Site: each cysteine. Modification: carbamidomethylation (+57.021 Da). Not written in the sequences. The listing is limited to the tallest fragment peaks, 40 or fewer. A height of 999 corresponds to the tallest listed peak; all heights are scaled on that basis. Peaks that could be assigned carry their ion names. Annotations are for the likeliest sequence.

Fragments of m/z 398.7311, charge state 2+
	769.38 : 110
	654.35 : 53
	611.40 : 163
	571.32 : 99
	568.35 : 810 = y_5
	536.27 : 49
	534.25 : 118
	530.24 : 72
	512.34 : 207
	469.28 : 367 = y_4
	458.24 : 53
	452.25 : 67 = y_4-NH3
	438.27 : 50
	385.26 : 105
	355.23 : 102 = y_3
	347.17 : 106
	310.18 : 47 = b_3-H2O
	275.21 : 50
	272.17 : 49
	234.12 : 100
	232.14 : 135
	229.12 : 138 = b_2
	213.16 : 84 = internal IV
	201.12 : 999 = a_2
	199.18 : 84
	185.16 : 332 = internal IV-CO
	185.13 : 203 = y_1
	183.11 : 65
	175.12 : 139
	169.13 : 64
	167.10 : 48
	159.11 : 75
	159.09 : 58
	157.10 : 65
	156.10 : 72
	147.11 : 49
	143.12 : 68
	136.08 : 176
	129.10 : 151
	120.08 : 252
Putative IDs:
1. DIVNGLR[Label:13C(6)15N(4)] (0.98)
Modified residues: a heavy SILAC label on R7
Elemental formula: C27[13C]6H59N7[15N]4O11
Monoisotopic mass: 795.4478 Da
From protein: F-actin-capping protein subunit beta (CAPZB, P47756)
Neutral mass: 795.448 Da
Order not shown by the fragments: D1-I2, G5-L6

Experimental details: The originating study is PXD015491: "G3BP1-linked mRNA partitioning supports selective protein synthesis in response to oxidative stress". Taxon: Homo sapiens. Conditions of this sample: strain: PC-3; material: cells; extract: streptavidin pull-down of APEX-biotinylated proteins; silac mix: light empty-vector APEX control and heavy APEX-G3BP1. enzyme=trypsin. Instrument: Orbitrap Fusion Lumos, HCD.